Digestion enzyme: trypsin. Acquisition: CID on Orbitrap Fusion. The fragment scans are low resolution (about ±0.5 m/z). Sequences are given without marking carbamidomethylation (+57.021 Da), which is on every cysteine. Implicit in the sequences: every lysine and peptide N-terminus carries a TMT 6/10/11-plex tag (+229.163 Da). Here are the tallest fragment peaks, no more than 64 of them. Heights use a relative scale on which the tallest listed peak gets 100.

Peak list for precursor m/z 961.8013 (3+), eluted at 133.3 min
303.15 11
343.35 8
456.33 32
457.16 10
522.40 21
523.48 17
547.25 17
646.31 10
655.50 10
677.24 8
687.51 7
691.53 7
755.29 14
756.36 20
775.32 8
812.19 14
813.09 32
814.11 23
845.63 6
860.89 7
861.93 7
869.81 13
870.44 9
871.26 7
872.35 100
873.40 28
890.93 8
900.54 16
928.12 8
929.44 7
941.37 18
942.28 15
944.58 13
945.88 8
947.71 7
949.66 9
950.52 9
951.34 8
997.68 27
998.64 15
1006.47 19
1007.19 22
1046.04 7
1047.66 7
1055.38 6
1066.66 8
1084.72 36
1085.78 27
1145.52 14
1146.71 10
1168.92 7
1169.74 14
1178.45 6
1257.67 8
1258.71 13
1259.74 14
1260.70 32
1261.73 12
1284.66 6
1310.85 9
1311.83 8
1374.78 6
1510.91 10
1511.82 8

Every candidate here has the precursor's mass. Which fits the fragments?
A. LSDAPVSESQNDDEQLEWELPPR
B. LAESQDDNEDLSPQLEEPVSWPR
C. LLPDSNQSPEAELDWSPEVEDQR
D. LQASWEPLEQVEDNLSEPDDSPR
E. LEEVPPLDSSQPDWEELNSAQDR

Answer: C (LLPDSNQSPEAELDWSPEVEDQR). How many b and y ions does each candidate match? 5 for A, 4 for B, 17 for C, 4 for D and 2 for E.

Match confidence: 0.99
Assignments: 303.15: y2+, 547.25: y4+, 646.31: y5+, 775.32: y6+, 872.35: y7+, 1145.52: y9+, 1260.70: y10+, 687.51: y11++, 900.54: y15++, 343.35: b1+, 456.33: b2+, 755.29: b5+, 1084.72: b8+, 1310.85: b10+, 691.53: b11++, 1510.91: b12+, 756.36: b12++, 869.81: b14++, 1006.47: b16++, 941.37: y8-H2O+, 1066.66: b8-H2O+, 860.89: b14-H2O++, 1046.04: b17-H2O++, 997.68: b7+ or b16-H2O++, 457.16: b2+ M+1, 873.40: y7+ M+1, 1085.78: b8+ M+1, 1146.71: y9+ M+1, 1261.73: y10+ M+1, 1311.83: b10+ M+1, 1511.82: b12+ M+1